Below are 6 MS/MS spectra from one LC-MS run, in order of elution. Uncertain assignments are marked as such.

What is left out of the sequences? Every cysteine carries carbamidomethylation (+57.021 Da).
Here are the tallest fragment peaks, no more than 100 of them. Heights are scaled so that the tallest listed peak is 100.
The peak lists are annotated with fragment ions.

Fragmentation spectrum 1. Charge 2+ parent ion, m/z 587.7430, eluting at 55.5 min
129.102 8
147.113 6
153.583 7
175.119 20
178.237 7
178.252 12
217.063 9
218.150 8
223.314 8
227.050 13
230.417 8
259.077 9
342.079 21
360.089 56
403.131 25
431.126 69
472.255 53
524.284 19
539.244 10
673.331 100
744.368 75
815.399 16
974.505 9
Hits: no confident match

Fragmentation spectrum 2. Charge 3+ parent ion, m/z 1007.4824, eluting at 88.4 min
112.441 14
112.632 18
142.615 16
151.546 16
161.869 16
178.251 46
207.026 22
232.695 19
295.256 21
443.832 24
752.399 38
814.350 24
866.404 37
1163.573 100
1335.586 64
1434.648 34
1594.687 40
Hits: unknown

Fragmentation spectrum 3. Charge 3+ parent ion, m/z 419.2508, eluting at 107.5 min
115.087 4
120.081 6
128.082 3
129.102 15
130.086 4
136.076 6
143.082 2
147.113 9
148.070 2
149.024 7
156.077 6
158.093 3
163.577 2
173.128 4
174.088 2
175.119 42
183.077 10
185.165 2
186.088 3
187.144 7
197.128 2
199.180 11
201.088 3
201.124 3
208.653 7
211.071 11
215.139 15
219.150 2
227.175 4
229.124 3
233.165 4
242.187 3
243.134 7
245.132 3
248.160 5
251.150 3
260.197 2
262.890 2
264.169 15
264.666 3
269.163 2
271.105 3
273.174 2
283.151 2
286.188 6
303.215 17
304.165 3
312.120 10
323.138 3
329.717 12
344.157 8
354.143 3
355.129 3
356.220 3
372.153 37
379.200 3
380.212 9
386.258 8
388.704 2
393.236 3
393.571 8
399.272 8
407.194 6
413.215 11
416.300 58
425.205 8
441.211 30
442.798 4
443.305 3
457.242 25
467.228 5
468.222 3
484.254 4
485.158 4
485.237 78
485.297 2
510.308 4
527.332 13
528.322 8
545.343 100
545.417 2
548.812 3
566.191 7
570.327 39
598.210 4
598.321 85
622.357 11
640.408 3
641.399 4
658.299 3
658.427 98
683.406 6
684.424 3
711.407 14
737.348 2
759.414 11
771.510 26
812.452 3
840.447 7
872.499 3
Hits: none found

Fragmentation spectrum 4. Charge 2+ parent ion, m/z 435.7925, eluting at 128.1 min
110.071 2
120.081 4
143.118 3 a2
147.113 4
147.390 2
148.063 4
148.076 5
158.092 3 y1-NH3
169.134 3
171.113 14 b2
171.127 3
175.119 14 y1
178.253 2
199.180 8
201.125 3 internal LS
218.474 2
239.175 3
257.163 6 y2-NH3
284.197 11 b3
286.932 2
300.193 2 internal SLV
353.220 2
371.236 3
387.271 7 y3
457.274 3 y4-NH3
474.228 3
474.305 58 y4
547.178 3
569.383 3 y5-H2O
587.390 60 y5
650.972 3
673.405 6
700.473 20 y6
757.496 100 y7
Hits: {"IGLLSLVR": "98%"}
Residues the ladder does not order: L6-V7

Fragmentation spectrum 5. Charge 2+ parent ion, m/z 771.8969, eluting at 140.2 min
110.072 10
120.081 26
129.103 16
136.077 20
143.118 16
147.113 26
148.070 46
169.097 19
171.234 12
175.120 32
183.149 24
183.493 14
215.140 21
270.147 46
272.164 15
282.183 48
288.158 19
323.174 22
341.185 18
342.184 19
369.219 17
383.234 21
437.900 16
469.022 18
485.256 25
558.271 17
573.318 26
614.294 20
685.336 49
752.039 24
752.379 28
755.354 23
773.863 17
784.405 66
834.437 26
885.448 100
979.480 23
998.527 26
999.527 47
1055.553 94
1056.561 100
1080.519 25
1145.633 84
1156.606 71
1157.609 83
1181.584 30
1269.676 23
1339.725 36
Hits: no peptide assigned

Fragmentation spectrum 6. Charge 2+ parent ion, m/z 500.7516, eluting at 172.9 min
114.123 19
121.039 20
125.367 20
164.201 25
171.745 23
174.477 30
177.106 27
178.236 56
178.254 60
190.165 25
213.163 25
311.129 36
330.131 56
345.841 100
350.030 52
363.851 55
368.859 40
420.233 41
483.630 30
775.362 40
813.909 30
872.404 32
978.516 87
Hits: unknown

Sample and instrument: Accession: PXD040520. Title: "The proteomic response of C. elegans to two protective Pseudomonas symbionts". In terms of species, the sample is from Caenorhabditis elegans. The sample: material: whole body; genotype: wild type; treatment: Pseudomonas lurida MYb11; time: 12 h post L4 (young adult); medium: peptone-free medium plates. The sample was digested using trypsin. Recorded with HCD fragmentation (instrument: Orbitrap Fusion Lumos).